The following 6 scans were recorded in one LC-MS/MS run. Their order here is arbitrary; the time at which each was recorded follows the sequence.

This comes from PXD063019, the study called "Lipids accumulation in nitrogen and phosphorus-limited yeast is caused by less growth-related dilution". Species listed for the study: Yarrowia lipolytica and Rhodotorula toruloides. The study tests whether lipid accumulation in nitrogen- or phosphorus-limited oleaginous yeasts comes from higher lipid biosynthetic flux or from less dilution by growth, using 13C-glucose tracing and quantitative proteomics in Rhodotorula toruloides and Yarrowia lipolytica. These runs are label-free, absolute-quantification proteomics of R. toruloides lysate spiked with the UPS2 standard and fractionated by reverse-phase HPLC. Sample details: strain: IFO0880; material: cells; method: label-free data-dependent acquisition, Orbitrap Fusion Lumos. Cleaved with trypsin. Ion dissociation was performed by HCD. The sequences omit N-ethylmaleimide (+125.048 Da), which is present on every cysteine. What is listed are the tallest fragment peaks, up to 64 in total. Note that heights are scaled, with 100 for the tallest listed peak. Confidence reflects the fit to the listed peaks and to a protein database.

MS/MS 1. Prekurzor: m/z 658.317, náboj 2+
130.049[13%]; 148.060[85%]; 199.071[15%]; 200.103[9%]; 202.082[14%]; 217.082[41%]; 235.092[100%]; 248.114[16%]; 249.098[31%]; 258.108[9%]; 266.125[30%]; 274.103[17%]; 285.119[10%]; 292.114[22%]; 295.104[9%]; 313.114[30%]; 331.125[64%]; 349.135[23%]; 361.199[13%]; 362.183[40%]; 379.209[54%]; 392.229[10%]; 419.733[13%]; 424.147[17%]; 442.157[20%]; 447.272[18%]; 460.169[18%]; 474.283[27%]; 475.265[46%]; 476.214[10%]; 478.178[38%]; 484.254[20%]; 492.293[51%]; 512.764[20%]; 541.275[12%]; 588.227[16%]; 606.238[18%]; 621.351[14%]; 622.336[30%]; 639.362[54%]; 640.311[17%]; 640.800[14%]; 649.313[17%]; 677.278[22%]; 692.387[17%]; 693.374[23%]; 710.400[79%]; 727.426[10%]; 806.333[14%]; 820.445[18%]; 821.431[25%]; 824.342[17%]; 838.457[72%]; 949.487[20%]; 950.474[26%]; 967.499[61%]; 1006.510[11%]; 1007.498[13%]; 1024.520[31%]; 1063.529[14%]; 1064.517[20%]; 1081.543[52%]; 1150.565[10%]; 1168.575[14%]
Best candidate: QHLIFAQEGGSE
Chance of being right: 99%
Alternative assignments: none found
Annotated peaks: 148.06 [y1+]; 235.09 [y2+]; 292.11 [y3+]; 349.14 [y4+]; 478.18 [y5+]; 606.24 [y6+]; 677.28 [y7+]; 824.34 [y8+]; 266.13 [b2+]; 379.21 [b3+]; 492.29 [b4+]; 639.36 [b5+]; 710.40 [b6+]; 838.46 [b7+]; 419.73 [b7++]; 967.50 [b8+]; 484.25 [b8++]; 1024.52 [b9+]; 512.76 [b9++]; 1081.54 [b10+]; 541.28 [b10++]; 1168.58 [b11+]; 130.05 [y1-H2O+]; 217.08 [y2-H2O+]; 274.10 [y3-H2O+]; 331.13 [y4-H2O+]; 460.17 [y5-H2O+]; 588.23 [y6-H2O+]; 806.33 [y8-H2O+]; 248.11 [b2-H2O+]; 249.10 [b2-NH3+]; 361.20 [b3-H2O+]; 362.18 [b3-NH3+]; 474.28 [b4-H2O+]; 475.27 [b4-NH3+]; 621.35 [b5-H2O+]; 622.34 [b5-NH3+]; 692.39 [b6-H2O+]; 693.37 [b6-NH3+]; 820.45 [b7-H2O+]; 821.43 [b7-NH3+]; 949.49 [b8-H2O+]; 950.47 [b8-NH3+]; 1006.51 [b9-H2O+]; 1007.50 [b9-NH3+]; 1063.53 [b10-H2O+]; 1064.52 [b10-NH3+]; 1150.57 [b11-H2O+]; 649.31 [parent-H2O++]; 200.10 [int(AQ)]; 202.08 [int(GGS)]; 258.11 [int(QE)]; 476.21 [int(FAQE)]
RT (min): 45.6

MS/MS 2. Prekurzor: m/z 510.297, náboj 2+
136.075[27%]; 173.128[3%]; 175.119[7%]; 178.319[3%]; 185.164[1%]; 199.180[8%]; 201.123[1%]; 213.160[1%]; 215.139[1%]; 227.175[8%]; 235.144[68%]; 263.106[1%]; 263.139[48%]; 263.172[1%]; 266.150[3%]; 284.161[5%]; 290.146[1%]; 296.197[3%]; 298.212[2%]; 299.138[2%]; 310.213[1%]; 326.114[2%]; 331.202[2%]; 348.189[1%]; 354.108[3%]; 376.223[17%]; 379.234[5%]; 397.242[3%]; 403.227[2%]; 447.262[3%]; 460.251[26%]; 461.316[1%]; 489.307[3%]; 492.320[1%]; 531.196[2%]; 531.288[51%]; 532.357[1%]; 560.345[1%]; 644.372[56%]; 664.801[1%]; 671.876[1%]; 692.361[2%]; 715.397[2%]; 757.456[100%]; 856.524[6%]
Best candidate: YVILAGIDR
Chance of being right: 99%
Alternative assignments: none found
Annotated peaks: 175.12 [y1+]; 290.15 [y2+]; 403.23 [y3+]; 460.25 [y4+]; 531.29 [y5+]; 266.15 [y5++]; 644.37 [y6+]; 757.46 [y7+]; 379.23 [y7++]; 856.52 [y8+]; 263.14 [b2+]; 376.22 [b3+]; 489.31 [b4+]; 560.35 [b5+]; 235.14 [a2+]; 461.32 [a4+]; 185.16 [int(VI-CO)]; 199.18 [int(IL-CO)]; 213.16 [int(VI)]; 227.18 [int(IL)]; 298.21 [int(ILA)]; 136.08 [Imm-Y]
RT (min): 59.4

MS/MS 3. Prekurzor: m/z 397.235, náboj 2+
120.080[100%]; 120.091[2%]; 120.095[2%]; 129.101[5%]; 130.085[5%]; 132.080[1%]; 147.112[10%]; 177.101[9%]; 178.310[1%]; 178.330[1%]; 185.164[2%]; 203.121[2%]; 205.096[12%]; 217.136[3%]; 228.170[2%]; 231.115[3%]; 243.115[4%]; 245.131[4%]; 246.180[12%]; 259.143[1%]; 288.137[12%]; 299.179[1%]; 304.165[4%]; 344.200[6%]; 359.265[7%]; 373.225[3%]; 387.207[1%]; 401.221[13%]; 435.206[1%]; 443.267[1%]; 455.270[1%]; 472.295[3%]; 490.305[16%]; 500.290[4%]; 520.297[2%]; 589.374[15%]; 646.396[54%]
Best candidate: FGVMLVK
Chance of being right: 99%
Alternative assignments: none found
Annotated peaks: 147.11 [y1+]; 246.18 [y2+]; 359.27 [y3+]; 490.31 [y4+]; 589.37 [y5+]; 646.40 [y6+]; 205.10 [b2+]; 304.17 [b3+]; 435.21 [b4+]; 129.10 [y1-H2O+]; 130.09 [y1-NH3+]; 228.17 [y2-H2O+]; 472.30 [y4-H2O+]; 177.10 [a2+]; 203.12 [int(VM-CO)]; 217.14 [int(ML-CO)]; 231.12 [int(VM)]; 245.13 [int(ML)]; 288.14 [int(GVM)]; 344.20 [int(VML)]; 401.22 [int(GVML)]; 443.27 [int(VMLV)]; 120.08 [Imm-F]
RT (min): 77.7

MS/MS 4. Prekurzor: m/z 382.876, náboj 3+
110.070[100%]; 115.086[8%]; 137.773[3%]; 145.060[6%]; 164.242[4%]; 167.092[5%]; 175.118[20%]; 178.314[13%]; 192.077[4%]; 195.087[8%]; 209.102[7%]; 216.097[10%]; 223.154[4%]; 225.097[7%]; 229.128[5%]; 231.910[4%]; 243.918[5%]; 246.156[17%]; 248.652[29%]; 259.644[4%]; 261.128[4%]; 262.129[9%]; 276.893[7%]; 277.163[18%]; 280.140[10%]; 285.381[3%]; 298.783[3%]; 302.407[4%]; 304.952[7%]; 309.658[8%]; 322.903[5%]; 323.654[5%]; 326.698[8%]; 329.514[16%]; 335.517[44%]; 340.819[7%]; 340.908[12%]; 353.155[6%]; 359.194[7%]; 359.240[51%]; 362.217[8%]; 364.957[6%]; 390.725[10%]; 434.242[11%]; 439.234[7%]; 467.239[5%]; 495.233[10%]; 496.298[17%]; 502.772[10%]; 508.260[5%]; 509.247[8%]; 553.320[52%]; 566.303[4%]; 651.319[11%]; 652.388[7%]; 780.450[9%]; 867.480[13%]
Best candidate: AAHSGAVGHLAR
Chance of being right: 99%
Alternative assignments: none found
Annotated peaks: 175.12 [y1+]; 246.16 [y2+]; 359.24 [y3+]; 496.30 [y4+]; 248.65 [y4++]; 553.32 [y5+]; 277.16 [y5++]; 652.39 [y6+]; 326.70 [y6++]; 362.22 [y7++]; 780.45 [y8+]; 390.73 [y8++]; 867.48 [y9+]; 434.24 [y9++]; 502.77 [y10++]; 335.52 [y10+++]; 359.19 [y11+++]; 280.14 [b3+]; 495.23 [b6+]; 651.32 [b8+]; 229.13 [y2-NH3+]; 262.13 [b3-H2O+]; 115.09 [a2+]; 145.06 [int(SG)]; 167.09 [int(GH-CO)]; 195.09 [int(GH)]; 209.10 [int(AH)]; 216.10 [int(SGA)]; 225.10 [int(HS)]; 353.16 [int(AHSG)]; 110.07 [Imm-H]
RT (min): 17.6

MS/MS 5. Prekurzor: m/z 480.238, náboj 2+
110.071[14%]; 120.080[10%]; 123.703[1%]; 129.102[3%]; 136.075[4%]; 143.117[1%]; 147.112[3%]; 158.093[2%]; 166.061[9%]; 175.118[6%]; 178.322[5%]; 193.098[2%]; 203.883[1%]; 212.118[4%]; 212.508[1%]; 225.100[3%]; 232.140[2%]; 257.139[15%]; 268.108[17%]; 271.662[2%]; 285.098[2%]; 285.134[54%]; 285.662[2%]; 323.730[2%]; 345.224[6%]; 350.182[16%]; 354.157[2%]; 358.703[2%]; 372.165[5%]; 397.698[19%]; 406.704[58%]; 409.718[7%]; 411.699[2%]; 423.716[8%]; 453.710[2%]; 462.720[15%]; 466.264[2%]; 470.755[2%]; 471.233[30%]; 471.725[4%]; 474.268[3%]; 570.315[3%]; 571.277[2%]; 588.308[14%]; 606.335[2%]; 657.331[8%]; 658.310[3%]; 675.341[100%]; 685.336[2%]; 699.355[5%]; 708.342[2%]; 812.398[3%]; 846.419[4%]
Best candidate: FHSNELGR
Chance of being right: 99%
Alternative assignments: none found
Annotated peaks: 175.12 [y1+]; 232.14 [y2+]; 345.22 [y3+]; 474.27 [y4+]; 588.31 [y5+]; 675.34 [y6+]; 812.40 [y7+]; 406.70 [y7++]; 285.13 [b2+]; 372.17 [b3+]; 158.09 [y1-NH3+]; 571.28 [y5-NH3+]; 657.33 [y6-H2O+]; 658.31 [y6-NH3+]; 397.70 [y7-H2O++]; 354.16 [b3-H2O+]; 257.14 [a2+]; 471.23 [parent-H2O++]; 471.73 [parent-NH3++]; 225.10 [int(HS)]; 110.07 [Imm-H]; 120.08 [Imm-F]
RT (min): 31.1

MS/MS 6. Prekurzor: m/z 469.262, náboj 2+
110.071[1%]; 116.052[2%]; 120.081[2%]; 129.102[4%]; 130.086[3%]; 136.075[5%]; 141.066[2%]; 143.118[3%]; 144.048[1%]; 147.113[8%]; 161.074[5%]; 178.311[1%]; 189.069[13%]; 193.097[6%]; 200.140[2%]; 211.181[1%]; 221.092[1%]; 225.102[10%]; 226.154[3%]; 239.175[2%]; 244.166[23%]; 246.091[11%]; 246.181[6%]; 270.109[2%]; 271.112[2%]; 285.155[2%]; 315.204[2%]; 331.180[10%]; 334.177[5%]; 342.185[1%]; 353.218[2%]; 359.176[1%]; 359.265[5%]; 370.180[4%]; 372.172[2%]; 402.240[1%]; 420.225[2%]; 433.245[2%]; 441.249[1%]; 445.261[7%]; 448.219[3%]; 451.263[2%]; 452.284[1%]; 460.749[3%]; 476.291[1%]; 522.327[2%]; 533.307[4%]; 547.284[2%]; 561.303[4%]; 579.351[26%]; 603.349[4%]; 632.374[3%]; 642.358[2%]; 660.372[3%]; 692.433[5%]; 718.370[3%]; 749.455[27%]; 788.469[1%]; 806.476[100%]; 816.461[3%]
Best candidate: MGGIGYLVK
Chance of being right: 99%
Alternative assignments: none found
Annotated peaks: 147.11 [y1+]; 246.18 [y2+]; 359.27 [y3+]; 522.33 [y4+]; 579.35 [y5+]; 692.43 [y6+]; 749.46 [y7+]; 806.48 [y8+]; 189.07 [b2+]; 246.09 [b3+]; 359.18 [b4+]; 129.10 [y1-H2O+]; 130.09 [y1-NH3+]; 161.07 [a2+]; 331.18 [a4+]; 460.75 [parent-NH3++]; 193.10 [int(GY-CO)]; 221.09 [int(GY)]; 285.16 [int(GGIG)]; 334.18 [int(IGY)]; 433.25 [int(GYLV)]; 136.08 [Imm-Y]
RT (min): 53.8